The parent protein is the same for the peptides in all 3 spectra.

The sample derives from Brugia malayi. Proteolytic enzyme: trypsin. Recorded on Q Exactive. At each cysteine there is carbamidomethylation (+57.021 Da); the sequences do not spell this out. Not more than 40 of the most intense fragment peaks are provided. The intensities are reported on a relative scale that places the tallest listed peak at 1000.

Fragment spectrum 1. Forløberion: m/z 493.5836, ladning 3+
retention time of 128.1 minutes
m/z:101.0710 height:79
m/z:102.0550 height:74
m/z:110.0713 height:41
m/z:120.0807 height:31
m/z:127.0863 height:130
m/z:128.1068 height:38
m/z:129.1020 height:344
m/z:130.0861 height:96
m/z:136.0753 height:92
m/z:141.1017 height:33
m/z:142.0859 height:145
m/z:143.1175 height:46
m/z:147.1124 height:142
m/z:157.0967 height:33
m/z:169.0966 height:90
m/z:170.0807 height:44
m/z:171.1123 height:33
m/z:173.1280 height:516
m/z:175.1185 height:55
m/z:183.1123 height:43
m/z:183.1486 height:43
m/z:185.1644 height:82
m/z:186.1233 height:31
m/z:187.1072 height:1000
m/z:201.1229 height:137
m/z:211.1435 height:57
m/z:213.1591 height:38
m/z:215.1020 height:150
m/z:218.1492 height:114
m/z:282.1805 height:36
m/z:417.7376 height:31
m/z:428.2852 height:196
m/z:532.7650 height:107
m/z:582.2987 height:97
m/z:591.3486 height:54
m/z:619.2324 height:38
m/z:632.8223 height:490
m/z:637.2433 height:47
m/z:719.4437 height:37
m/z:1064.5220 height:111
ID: DVTVDDDKYPLAK (99%)
Ion assignments: y1-H2O at 129.1020 | y1-NH3 at 130.0861 | imm. Y at 136.0753 | y1 at 147.1124 | internal-PL-CO at 183.1486 | a2 at 187.1072 | y2-NH3 at 201.1229 | internal-PL at 211.1435 | b2 at 215.1020 | y2 at 218.1492 | internal-PLA at 282.1805 | y7 2+ at 417.7376 | y4 at 428.2852 | y9 2+ at 532.7650 | y10 2+ at 582.2987 | y5 at 591.3486 | y11 2+ at 632.8223 | y6 at 719.4437 | y9 at 1064.5220

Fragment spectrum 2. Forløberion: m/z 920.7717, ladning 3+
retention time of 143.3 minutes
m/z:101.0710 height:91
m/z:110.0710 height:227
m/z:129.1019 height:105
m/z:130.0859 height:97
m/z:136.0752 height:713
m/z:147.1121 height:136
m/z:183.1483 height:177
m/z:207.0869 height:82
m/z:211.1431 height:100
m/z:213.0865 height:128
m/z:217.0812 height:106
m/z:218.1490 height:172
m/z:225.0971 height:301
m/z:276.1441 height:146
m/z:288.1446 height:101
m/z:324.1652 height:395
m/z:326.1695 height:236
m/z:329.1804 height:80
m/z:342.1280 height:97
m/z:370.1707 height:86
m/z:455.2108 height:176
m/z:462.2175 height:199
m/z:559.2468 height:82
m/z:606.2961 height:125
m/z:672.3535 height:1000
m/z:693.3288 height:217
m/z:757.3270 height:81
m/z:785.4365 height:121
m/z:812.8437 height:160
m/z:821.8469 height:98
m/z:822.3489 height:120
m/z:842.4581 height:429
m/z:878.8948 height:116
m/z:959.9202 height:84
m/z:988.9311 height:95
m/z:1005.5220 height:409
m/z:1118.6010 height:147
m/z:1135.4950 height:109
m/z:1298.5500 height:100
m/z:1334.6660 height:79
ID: HSVPGQSPDETYQSEIYGIPIDEAK (99%)
Ion assignments: imm. Q at 101.0710 | imm. H at 110.0710 | y1-H2O at 129.1019 | y1-NH3 at 130.0859 | imm. Y at 136.0752 | y1 at 147.1121 | internal-IP-CO at 183.1483 | b2-H2O at 207.0869 | internal-IP at 211.1431 | internal-PD at 213.0865 | internal-SE at 217.0812 | y2 at 218.1490 | b2 at 225.0971 | b3 at 324.1652 | internal-PID at 326.1695 | y3-H2O at 329.1804 | internal-PDE at 342.1280 | internal-PGQS at 370.1707 | internal-PIDE at 455.2108 | y4 at 462.2175 | b11-H2O 2+ at 559.2468 | b6 at 606.2961 | y6 at 672.3535 | b7 at 693.3288 | b14 2+ at 757.3270 | y7 at 785.4365 | b15-H2O 2+ at 812.8437 | b15 2+ at 821.8469 | b15 2+ 13C at 822.3489 | y8 at 842.4581 | b17 2+ at 959.9202 | y9 at 1005.5220 | y10 at 1118.6010 | b11 at 1135.4950 | b12 at 1298.5500 | y12 at 1334.6660

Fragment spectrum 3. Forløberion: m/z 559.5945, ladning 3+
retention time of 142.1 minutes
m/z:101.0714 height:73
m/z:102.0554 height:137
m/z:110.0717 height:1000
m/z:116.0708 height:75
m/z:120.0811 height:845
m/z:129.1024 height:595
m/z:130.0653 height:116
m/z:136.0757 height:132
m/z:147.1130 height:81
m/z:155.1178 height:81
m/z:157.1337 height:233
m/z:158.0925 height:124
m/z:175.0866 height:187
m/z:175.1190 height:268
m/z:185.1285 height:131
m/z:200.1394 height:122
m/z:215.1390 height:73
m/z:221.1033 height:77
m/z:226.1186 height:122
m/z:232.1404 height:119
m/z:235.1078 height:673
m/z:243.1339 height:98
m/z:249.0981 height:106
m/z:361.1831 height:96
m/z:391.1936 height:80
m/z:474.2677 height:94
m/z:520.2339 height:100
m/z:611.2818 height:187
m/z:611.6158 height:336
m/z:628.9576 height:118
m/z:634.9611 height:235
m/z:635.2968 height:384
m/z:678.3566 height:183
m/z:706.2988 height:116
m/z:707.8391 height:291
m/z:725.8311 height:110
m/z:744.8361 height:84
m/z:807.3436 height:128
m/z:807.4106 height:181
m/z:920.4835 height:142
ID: DFNDQHIEGFIEGR (99%)
Ion assignments: imm. Q at 101.0714 | imm. E at 102.0554 | imm. H at 110.0717 | imm. F at 120.0811 | y1-NH3 at 158.0925 | y1 at 175.1190 | internal-IE-CO at 215.1390 | y2 at 232.1404 | a2 at 235.1078 | internal-IE at 243.1339 | y3 at 361.1831 | y4 at 474.2677 | y6 at 678.3566 | y12 2+ at 707.8391 | y8 at 920.4835

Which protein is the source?
Oxidored_FMN domain-containing protein (Bm7866, A0A4E9ETA3).

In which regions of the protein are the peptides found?
DVTVDDDKYPLAK (872-884), DFNDQHIEGFIEGR (885-898), HSVPGQSPDETYQSEIYGIPIDEAK (946-970).

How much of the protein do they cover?
In residues: 52 of 1158, or 4%.